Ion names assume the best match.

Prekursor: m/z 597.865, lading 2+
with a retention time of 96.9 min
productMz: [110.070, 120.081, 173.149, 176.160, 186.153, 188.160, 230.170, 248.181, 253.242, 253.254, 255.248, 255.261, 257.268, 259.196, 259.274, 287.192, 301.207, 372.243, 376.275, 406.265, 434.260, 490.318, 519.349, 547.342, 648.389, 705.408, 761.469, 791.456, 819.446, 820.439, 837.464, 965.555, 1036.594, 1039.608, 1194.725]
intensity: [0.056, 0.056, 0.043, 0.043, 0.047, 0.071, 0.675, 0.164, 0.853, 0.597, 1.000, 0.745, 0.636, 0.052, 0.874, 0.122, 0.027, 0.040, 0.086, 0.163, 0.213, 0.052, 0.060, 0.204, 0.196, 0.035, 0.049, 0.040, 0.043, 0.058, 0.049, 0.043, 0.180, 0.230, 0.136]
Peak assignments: 376.275 y1 | 490.318 y2 | 761.469 y5 | 287.192 b1 | 434.260 b2 | 547.342 b3 | 648.389 b4 | 705.408 b5 | 819.446 b6 | 259.196 a1 | 406.265 a2 | 519.349 a3 | 791.456 a6 | 1194.725 parent | 120.081 F immonium | 230.170 cleaved tag
Candidate: (tmt)-GFLTGNK(tmt), probability 99%
Molecular formula: C49[13C]8H93N11[15N]2O14 | Backbone bonds with an ion: 6 of 6 | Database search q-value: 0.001 | Protein's organism: Mytilus galloprovincialis | Neutral mass: 1193.715 Da | Residues whose order the peaks leave open: none

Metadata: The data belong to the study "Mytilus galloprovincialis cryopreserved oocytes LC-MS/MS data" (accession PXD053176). Sample source (organism): Mytilus galloprovincialis. Recorded for this sample: material: oocytes; multiplexed conditions: seawater control, DMSO 1.5 M, ethylene glycol 1.5 M, each cryoprotectant with flash freezing or monitored slow freezing; fraction: 7. Peptides were produced with trypsin as the protease. Source instrument: LTQ Orbitrap Elite.